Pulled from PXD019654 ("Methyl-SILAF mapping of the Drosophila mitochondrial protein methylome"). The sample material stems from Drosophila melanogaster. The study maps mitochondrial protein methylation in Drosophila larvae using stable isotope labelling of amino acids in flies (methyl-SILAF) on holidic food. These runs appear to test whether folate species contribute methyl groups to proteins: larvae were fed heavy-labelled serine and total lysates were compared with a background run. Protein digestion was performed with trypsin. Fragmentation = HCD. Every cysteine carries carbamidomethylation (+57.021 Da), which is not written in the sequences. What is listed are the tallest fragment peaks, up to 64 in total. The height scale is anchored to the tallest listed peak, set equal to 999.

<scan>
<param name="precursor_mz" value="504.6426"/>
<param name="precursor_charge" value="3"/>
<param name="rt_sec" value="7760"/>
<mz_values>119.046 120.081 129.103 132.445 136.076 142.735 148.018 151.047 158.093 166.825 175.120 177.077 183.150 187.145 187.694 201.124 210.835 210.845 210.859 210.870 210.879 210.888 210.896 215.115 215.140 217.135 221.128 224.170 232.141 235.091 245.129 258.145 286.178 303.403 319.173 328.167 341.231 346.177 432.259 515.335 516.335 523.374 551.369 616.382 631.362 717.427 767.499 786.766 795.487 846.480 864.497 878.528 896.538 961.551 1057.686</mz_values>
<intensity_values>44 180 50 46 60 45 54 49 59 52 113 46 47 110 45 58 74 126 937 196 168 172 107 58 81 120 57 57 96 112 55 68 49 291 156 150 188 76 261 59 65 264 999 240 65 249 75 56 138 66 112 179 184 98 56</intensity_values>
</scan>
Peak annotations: 175.120 (y(1)); 232.141 (y(2)); 319.173 (y(3)); 432.259 (y(4)); 616.382 (y(6)); 717.427 (y(7)); 864.497 (y(8)); 961.551 (y(9)); 341.231 (b(3)); 551.369 (b(5)); 795.487 (b(7)); 896.538 (b(8)); 158.093 (y(1)-NH3); 215.115 (y(2)-NH3); 846.480 (y(8)-H2O); 878.528 (b(8)-H2O); 523.374 (a(5)); 767.499 (a(7)); 187.145 (int TL-CO); 201.124 (int LS); 215.140 (int TL); 217.135 (int PF-CO); 245.129 (int PF); 258.145 (int LSG); 286.178 (int TLA); 328.167 (int PFT-H2O); 346.177 (int PFT); 120.081 (immonium F)
Peptide call: RLAPLPFTLALSGR
How sure: 0.99
Runners-up: none
Elemental formula: C70H118N20O17; Theoretical neutral mass: 1510.8984 Da; Intensity explained: 59%; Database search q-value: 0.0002; Protein: Mitochondrial import receptor subunit TOM40 homolog 1 (Tom40, Q9U4L6); Position in protein: 314-327; Species: Drosophila melanogaster; Neutral mass: 1510.906 Da